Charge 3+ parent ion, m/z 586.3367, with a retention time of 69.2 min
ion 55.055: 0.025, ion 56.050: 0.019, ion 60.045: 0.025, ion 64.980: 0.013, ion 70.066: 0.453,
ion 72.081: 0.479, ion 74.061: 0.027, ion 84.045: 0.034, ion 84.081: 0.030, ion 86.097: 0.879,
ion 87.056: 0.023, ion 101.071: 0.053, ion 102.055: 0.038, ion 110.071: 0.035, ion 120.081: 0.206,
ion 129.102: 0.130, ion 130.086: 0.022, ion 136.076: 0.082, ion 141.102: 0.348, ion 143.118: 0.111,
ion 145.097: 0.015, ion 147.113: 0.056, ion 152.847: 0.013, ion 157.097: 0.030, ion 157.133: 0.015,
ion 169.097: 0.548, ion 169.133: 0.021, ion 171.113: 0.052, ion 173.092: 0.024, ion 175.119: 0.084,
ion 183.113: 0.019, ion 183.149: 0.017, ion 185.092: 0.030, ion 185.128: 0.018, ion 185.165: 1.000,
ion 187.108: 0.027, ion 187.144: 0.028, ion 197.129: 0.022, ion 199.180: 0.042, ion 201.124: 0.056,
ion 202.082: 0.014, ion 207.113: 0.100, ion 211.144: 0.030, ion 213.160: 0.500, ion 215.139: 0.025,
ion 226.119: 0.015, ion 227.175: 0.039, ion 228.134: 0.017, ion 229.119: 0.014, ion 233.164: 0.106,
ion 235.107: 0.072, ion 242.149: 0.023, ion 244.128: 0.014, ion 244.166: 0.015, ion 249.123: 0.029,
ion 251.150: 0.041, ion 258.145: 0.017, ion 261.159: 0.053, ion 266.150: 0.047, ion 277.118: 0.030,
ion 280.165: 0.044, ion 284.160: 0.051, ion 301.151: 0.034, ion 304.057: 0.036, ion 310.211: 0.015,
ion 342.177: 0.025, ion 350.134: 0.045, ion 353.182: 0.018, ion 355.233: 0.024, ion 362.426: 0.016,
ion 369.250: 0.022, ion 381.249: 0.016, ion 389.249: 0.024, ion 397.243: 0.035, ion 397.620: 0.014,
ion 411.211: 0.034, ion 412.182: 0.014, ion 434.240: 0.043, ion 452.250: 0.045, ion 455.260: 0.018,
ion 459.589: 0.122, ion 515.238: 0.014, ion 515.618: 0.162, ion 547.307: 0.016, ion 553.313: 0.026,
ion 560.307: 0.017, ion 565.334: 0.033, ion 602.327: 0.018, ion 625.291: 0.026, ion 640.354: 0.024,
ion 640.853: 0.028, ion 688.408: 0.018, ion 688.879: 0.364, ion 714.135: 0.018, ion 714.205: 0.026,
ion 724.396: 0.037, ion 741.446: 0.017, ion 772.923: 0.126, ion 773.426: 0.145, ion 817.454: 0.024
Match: VLPAPSVIYEGNKTIR
Reliability: confident
Modified residues: none
Molecular formula: C80H133N21O23
Matched intensity: 74%
Backbone bonds with an ion: 11 of 15
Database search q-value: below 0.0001
Organism: Cryptococcus neoformans
Labelled peaks: 175.119 = y1; 389.249 = y3; 688.408 = y6; 817.454 = y7; 547.307 = y9 2+; 640.354 = y11 2+; 688.879 = y12 2+; 724.396 = y13 2+; 772.923 = y14 2+; 515.618 = y14 3+; 553.313 = y15 3+; 213.160 = b2; 310.211 = b3; 381.249 = b4; 565.334 = b6; 185.165 = a2; 141.102 = int PA-CO; 157.097 = int PS-CO; 169.097 = int PA; 183.149 = int LP-CO; 185.092 = int PS; 187.108 = int SV; 187.144 = int TI-CO; 197.129 = int TI-H2O; 211.144 = int LP; 215.139 = int TI; 266.150 = int PAP; 284.160 = int PSV; 350.134 = int YEG; 353.182 = int PAPS; 397.243 = int PSVI; 452.250 = int PAPSV; 560.307 = int PSVIY; 60.045 = Imm-S; 70.066 = Imm-P; 72.081 = Imm-V; 74.061 = Imm-T; 84.045 = Imm-E-H2O; 84.081 = Imm-K-NH3; 86.097 = Imm-L/I; 87.056 = Imm-N; 102.055 = Imm-E; 136.076 = Imm-Y; 640.853 = y11 2+ 13C; 773.426 = y14 2+ 13C

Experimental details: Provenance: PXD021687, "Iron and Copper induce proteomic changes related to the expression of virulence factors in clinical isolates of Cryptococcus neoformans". Sample species: Cryptococcus neoformans VNI. The peptides come from proteins digested with trypsin. Instrument for these spectra: Q Exactive HF.